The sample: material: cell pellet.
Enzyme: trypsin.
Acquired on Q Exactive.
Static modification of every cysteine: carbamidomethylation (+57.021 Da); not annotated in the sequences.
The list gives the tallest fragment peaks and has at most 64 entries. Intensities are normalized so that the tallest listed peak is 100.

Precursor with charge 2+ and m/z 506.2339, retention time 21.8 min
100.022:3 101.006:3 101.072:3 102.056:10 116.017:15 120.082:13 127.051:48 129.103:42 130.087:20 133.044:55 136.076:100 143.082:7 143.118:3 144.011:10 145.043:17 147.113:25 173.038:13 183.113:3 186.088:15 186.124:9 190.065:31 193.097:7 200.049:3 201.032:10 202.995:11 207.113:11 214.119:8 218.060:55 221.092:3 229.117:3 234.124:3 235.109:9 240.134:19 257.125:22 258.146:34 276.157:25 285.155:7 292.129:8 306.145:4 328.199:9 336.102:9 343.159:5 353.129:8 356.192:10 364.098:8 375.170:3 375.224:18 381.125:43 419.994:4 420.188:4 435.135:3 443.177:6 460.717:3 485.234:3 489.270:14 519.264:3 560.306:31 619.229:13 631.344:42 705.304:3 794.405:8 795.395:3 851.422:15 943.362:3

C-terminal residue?
Lysine, symbol K.

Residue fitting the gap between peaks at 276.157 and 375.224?
Here the gap is 99.067, a match for valine (V) with its residue mass of 99.068.

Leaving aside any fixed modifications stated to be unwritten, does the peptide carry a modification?
The answer is no.

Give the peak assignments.
  102.056 imm E
  129.103 y1-H2O
  130.087 y1-NH3
  133.044 a1
  136.076 imm Y
  143.082 int. AA
  147.113 y1
  186.088 int. AN
  186.124 int. NV-CO
  190.065 a2
  193.097 int. GY-CO
  200.049 b2-H2O
  207.113 int. YA-CO
  214.119 int. NV
  218.060 b2
  221.092 int. GY
  229.117 int. VE
  235.109 int. YA
  257.125 int. AAN
  258.146 y2-H2O
  276.157 y2
  285.155 int. ANV
  292.129 int. GYA
  306.145 int. YAA
  343.159 int. NVE
  353.129 a3
  356.192 int. AANV
  375.224 y3
  381.125 b3
  420.188 int. YAAN
  489.270 y4
  560.306 y5
  619.229 b6-H2O
  631.344 y6
  794.405 y7
  851.422 y8

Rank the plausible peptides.
1. CGYAANVEK (99%)

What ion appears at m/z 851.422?
m/z 851.422 is assigned as y8, that is, the last 8 residues (GYAANVEK), charge 1+.

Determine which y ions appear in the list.
y1, y2, y3, y4, y5, y6, y7 and y8.

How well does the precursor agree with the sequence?
A theoretical m/z of 506.2318 puts the error at +4.1 ppm.